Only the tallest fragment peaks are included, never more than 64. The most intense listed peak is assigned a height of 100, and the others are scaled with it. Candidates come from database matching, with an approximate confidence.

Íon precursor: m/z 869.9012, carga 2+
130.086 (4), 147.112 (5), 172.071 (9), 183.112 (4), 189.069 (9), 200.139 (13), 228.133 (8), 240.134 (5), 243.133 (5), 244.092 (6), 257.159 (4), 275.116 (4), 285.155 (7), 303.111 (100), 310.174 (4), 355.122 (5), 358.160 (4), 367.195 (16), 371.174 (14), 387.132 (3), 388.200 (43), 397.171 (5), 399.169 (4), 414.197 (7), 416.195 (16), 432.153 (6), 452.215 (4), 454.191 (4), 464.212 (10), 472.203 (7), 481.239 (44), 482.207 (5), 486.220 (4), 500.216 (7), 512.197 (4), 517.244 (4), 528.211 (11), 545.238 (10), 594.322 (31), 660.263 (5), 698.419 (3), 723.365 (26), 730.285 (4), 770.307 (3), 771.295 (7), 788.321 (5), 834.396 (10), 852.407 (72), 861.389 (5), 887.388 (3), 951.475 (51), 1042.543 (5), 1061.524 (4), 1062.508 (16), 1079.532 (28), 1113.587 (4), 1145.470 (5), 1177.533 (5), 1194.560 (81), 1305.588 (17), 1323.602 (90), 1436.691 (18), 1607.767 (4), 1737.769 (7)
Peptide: MGNIEDQVEEINGYK
Est. probability: 0.99
Molecular formula: C73H115N19O28S | Precursor mass error: -0.1 ppm | Matched intensity: 90% | Cleavages seen: 13 of 14 | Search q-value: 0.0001 | Taxon: Staphylococcus aureus
Interpreted peaks:
130.086 (4) (y1-NH3), 147.112 (5) (y1), 172.071 (9) (internal GN), 183.112 (4) (none), 189.069 (9) (b2), 200.139 (13) (internal NI-CO), 228.133 (8) (internal NI), 240.134 (5) (none), 243.133 (5) (internal IE), 244.092 (6) (internal DQ), 257.159 (4) (none), 275.116 (4) (a3), 285.155 (7) (internal GNI), 303.111 (100) (b3), 310.174 (4) (y2), 355.122 (5) (none), 358.160 (4) (internal IED), 367.195 (16) (y3), 371.174 (14) (none), 387.132 (3) (none), 388.200 (43) (a4), 397.171 (5) (none), 399.169 (4) (b4-NH3), 414.197 (7) (internal GNIE), 416.195 (16) (b4), 432.153 (6) (none), 452.215 (4) (none), 454.191 (4) (none), 464.212 (10) (y4-NH3), 472.203 (7) (internal NIED), 481.239 (44) (y4), 482.207 (5) (none), 486.220 (4) (internal IEDQ), 500.216 (7) (none), 512.197 (4) (none), 517.244 (4) (a5), 528.211 (11) (b5-NH3), 545.238 (10) (b5), 594.322 (31) (y5), 660.263 (5) (b6), 698.419 (3) (none), 723.365 (26) (y6), 730.285 (4) (none), 770.307 (3) (b7-H2O), 771.295 (7) (b7-NH3), 788.321 (5) (b7), 834.396 (10) (y7-H2O), 852.407 (72) (y7), 861.389 (5) (p-NH3²⁺), 887.388 (3) (b8), 951.475 (51) (y8), 1042.543 (5) (none), 1061.524 (4) (y9-H2O), 1062.508 (16) (y9-NH3), 1079.532 (28) (y9), 1113.587 (4) (none), 1145.470 (5) (b10), 1177.533 (5) (y10-NH3), 1194.560 (81) (y10), 1305.588 (17) (y11-H2O), 1323.602 (90) (y11), 1436.691 (18) (y12), 1607.767 (4) (none), 1737.769 (7) (none)

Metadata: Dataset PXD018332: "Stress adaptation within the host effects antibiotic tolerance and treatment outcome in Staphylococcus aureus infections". The analysed material came from Staphylococcus aureus. The study asks how host-mediated stress (acidic pH, neutrophils, murine abscesses) and antibiotic treatment promote antibiotic-tolerant persisters in Staphylococcus aureus. Proteomics of insoluble protein fractions was used to link protein aggregation with dormancy and regrowth. The sample: extract: insoluble protein fraction, trypsin digest. The sample was digested using trypsin. For these measurements the instrument was Q Exactive.